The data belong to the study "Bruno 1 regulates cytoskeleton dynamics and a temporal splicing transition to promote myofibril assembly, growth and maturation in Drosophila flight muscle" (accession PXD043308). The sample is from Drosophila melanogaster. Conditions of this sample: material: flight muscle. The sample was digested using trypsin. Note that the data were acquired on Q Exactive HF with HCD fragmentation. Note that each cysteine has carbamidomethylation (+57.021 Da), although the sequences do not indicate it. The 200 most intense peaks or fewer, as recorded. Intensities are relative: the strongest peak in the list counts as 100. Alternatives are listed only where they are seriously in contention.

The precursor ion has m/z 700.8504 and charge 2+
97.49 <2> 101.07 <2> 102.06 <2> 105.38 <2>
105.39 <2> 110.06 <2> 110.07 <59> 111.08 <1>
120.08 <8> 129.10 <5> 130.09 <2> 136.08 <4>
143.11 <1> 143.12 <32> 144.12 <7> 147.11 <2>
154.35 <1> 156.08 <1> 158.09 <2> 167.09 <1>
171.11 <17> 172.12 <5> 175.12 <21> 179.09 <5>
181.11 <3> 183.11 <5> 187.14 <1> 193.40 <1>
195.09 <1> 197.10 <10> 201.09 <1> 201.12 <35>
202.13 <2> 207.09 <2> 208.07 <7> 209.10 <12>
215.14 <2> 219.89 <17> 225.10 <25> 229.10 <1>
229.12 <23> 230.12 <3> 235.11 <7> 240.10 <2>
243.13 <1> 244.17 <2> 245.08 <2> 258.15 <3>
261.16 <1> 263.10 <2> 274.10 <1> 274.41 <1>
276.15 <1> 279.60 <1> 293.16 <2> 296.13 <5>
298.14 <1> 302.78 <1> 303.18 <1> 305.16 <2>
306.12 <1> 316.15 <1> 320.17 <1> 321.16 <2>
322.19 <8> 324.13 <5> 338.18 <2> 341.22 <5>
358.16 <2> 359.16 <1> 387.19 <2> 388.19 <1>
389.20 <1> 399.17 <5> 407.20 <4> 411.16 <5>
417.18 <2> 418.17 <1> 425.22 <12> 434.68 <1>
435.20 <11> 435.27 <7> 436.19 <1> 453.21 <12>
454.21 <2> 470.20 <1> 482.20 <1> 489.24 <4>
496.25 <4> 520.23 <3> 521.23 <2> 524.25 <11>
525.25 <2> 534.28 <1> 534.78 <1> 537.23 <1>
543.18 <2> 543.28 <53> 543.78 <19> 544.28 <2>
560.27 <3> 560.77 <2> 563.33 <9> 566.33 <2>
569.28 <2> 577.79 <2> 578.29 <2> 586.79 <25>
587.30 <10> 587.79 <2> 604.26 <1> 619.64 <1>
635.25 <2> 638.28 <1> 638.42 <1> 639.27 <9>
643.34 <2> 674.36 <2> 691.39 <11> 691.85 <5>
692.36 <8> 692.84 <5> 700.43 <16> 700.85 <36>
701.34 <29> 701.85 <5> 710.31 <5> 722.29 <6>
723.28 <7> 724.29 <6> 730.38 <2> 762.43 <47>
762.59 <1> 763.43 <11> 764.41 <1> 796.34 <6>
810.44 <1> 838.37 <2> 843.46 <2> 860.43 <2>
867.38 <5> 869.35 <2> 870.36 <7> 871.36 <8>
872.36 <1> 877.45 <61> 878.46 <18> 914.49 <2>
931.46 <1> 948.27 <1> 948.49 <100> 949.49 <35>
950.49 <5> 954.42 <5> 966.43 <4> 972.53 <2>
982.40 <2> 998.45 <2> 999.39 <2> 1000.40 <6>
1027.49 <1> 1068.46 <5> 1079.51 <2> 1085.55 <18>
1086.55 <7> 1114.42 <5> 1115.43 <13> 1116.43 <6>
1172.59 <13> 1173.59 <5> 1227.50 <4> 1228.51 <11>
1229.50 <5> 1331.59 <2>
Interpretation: DLSHADAQQLFR (very strong, 99%)
Mods: none | Error: +1.3 ppm | Matched intensity: 66% | Cleavages seen: 11 of 11 | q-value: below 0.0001 | Residues whose order the peaks leave open: none
Assigned peaks:
948.49,y8
877.45,y7
110.07,imm(H)
543.28,y9^2
762.43,y6
700.85,precursor^2
949.49,y8 13C
201.12,a2
586.79,y10^2
225.10,int. SH
229.12,b2
175.12,y1
543.78,y9^2 13C
878.46,y7 13C
1085.55,y9
1172.59,y10
453.21,b4
425.22,a4
209.10,int. HA
435.20,b4-18
691.39,y5
763.43,y6 13C
524.25,b5
587.30,y10^2 13C
197.10,int. SH-28
639.27,b6
563.33,y4
120.08,imm(F)
322.19,y2
435.27,y3
1086.55,y9 13C
950.49,y8 13C2
411.16,int. SHAD
691.85,precursor-18^2
324.13,int. HAD
1173.59,y10 13C
296.13,int. SHA
710.31,b7
966.43,b9
496.25,a5
181.11,int. HA-28
207.09,int. SH-18
838.37,b8
860.43,y7-17
544.28,y9^2 13C2
202.13,a2 13C
643.34,y11^2
158.09,y1-17
578.29,y10-17^2
577.79,y10-18^2
1079.51,b10
525.25,b5 13C
674.36,y5-17
305.16,y2-17
338.18,int. LSH
101.07,imm(Q)
534.78,y9-18^2 13C
298.14,b3-18
931.46,y8-17
111.08,imm(H) 13C
534.28,y9-18^2
320.17,int. LSH-18
316.15,b3